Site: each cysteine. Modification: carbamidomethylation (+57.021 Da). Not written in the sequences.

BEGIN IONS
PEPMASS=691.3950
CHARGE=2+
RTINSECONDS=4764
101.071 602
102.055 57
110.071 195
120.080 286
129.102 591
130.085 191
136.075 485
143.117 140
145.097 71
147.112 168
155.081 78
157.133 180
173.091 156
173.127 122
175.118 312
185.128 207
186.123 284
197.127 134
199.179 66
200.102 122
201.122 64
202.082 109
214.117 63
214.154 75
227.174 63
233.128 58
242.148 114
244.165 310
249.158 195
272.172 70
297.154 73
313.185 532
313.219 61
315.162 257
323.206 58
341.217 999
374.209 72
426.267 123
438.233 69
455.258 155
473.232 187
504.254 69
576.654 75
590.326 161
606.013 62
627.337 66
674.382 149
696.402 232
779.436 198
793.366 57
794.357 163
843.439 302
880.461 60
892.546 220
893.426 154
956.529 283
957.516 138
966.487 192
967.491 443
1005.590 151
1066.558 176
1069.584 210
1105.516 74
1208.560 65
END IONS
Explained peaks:
101.071	immonium Q
129.102	y(1)-H2O
130.085	y(1)-NH3
147.112	y(1)
157.133	a(2)
185.128	b(2)
244.165	y(2)
313.185	b(3)
323.206	y(3)-H2O
341.217	y(3)
374.209	LLM[+15.9949] internal
426.267	b(4)
438.233	y(4)-NH3
455.258	y(4)
696.402	y(6)
779.436	y(7)-CH4SO
843.439	y(7)
956.529	y(8)
Candidate sequences:
1) LAQLLM[+15.9949]LQNPPK [99%]
Mods: oxidation on M6
Calculated monoisotopic mass: 1380.7799 Da
Mass error: -3.2 ppm
Share of listed intensity explained: 44%
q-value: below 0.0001
Residues the ladder does not order: L1-A2, L7-Q8

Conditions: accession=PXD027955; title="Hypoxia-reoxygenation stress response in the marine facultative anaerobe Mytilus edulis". Taxonomy: Mytilus edulis. Sample details: material: digestive gland mitochondria; extract: phosphoprotein enrichment; treatment: normoxic control. Protein digestion was performed with trypsin. What were the spectra measured on? Q Exactive.